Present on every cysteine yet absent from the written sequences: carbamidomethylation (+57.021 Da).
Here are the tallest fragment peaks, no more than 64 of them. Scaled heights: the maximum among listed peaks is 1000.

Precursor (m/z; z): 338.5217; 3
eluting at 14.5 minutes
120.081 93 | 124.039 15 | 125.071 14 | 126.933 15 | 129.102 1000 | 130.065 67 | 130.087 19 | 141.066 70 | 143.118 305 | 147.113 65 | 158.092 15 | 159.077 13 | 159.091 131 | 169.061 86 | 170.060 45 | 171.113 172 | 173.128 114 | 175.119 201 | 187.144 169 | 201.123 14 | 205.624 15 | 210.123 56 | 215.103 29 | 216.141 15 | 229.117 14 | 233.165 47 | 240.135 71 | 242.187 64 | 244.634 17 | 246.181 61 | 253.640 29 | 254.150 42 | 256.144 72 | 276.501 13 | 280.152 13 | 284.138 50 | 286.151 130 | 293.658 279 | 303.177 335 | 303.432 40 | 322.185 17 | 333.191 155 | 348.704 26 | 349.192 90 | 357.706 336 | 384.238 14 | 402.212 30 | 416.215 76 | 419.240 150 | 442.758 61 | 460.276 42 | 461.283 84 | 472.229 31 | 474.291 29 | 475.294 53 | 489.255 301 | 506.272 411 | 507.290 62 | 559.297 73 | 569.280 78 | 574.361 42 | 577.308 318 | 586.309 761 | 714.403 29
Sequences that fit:
#1 EGLKPWQR (almost certain, 99%)
Modifications: none
Precursor mass error: -2.1 ppm
Bonds covered: 7 of 7
Stretches of unproven order: none
Identified fragments:
| m/z | ion |
|---|---|
| 586.309 | y4 |
| 357.706 | y5++ |
| 303.177 | y2 |
| 143.118 | int. GL-CO |
| 489.255 | y3 |
| 293.658 | y4++ |
| 175.119 | y1 |
| 171.113 | int. GL |
| 159.091 | imm. W |
| 286.151 | y2-NH3 |
| 349.192 | y5-NH3++ |
| 169.061 | b2-H2O |
| 569.280 | y4-NH3 |
| 256.144 | int. PW-CO |
| 242.187 | int. LK |
| 507.290 | b5-H2O |
| 442.758 | y7++ |
| 284.138 | int. PW |
| 254.150 | b5-H2O++ |
| 472.229 | y3-NH3 |
| 714.403 | y5 |
| 205.624 | b4-H2O++ |
| 158.092 | y1-NH3 |
| 276.501 | y6+++ |
| 159.077 | a2 |

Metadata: The peptides come from proteins digested with trypsin. Fragmentation was carried out by HCD.